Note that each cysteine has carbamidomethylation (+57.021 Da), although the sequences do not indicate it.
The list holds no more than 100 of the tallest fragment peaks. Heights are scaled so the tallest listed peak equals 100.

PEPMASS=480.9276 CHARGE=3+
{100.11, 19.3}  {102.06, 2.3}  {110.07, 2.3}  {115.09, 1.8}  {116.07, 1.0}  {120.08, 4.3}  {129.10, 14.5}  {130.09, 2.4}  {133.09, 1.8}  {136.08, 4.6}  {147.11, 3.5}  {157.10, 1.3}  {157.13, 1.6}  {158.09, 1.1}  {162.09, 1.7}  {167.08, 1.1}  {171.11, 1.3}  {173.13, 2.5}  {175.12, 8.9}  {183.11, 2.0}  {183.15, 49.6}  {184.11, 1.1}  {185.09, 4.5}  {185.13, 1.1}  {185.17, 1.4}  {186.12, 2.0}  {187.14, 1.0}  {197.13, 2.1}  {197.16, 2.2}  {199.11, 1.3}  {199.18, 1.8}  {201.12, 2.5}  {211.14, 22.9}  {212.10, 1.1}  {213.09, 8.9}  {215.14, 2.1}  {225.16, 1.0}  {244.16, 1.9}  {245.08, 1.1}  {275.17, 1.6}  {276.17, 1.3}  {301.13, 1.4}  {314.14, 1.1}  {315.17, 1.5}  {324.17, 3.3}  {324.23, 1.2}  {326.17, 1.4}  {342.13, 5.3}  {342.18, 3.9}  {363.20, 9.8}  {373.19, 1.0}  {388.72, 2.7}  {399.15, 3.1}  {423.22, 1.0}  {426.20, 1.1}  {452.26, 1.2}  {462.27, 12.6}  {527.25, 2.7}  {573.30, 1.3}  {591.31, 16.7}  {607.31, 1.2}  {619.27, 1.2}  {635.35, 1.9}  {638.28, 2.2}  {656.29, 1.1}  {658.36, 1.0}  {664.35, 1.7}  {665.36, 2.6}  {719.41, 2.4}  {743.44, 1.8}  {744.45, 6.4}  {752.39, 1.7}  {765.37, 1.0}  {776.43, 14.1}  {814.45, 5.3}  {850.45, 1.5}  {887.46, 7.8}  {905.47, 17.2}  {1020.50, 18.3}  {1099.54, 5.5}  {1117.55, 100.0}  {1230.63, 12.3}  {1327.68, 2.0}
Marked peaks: y1 +R = 175.12 | y2 +T = 276.17 | y3 +S = 363.20 | y4 +V = 462.27 | y5 +E = 591.31 | y6 +K = 719.41 | y7 +G = 776.43 | y7++ = 388.72 | y8 +E = 905.47 | y9 +D = 1020.50 | y10 +P = 1117.55 | y10+++ = 373.19 | y11 +L = 1230.63 | y12 +P = 1327.68 | y12++ = 664.35 | b2 +LP = 211.14 | b3 +L = 324.23 | b6 +PDE = 665.36 | y1-NH3 = 158.09 | y5-H2O = 573.30 | y8-H2O = 887.46 | y10-H2O = 1099.54 | y11-NH3++ = 607.31 | a2 = 183.15 | internal PD-CO = 185.09 | internal GK = 186.12 | internal PD = 213.09 | internal DE = 245.08 | internal EGK = 315.17 | internal LPD = 326.17 | internal PDE = 342.13 | internal PDEG = 399.15 | internal PLPD = 423.22 | internal PDEGK = 527.25 | internal PDEGKE = 656.29 | imm E = 102.06
Match: LPLPDEGKEVSTR
Match confidence: almost certain
Competing matches: -
Molecular formula: C62H105N17O22
Cleavages seen: 12 of 12
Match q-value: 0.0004
Source protein: Tyrosine-protein phosphatase non-receptor type 21 (Ptpn21, Q62136)
Neutral mass: 1439.761 Da

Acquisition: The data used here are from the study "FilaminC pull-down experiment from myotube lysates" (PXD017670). Species listed for the study: Homo sapiens and Mus musculus. Sample details: strain: C2 myotubes; material: myotube lysate pull-down eluate (gel band). Proteolysis: trypsin. Mass spectrometer used: Q Exactive. Charge deconvolution was applied to those fragments whose charge was readable.